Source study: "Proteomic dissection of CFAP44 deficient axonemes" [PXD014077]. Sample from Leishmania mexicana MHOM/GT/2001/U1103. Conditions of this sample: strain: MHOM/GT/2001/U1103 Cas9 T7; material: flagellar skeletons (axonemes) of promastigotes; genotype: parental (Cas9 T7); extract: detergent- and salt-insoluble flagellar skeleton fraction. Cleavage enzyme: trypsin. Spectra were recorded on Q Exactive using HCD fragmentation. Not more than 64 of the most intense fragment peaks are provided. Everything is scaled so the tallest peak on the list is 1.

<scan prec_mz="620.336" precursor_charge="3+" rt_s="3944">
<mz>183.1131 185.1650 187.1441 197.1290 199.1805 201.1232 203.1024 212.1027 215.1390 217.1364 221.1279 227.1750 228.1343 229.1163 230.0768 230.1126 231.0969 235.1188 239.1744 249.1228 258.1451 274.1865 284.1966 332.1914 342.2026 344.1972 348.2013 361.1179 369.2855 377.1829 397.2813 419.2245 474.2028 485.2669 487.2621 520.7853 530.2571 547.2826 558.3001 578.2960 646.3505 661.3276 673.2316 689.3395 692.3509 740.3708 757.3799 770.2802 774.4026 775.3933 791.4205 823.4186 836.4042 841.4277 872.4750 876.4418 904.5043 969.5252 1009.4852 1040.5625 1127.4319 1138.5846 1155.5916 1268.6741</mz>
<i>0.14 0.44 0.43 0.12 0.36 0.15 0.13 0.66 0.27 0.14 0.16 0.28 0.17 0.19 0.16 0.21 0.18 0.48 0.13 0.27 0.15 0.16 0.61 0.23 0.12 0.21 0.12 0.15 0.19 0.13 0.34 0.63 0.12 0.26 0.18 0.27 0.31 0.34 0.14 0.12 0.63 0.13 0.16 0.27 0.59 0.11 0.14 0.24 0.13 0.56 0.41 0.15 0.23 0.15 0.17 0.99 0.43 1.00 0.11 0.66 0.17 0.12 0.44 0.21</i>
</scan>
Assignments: 332.1914 (y3), 419.2245 (y4), 547.2826 (y5), 646.3505 (y6), 775.3933 (y7), 876.4418 (y8), 284.1966 (b3), 397.2813 (b4), 258.1451 (y2-NH3), 530.2571 (y5-NH3), 757.3799 (y7-H2O), 369.2855 (a4), 361.1179 (internal-MDN), 474.2028 (internal-LMDN)
Likeliest peptide: IGIILMDNITEVQSGQK [firm]
PTMs: none
Elemental formula: C80H139N21O27S
Share of listed intensity explained: 30%
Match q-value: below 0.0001
Precursor neutral mass: 1857.986 Da
Residues the ladder does not order: I1-I3, L5-I9, G15-K17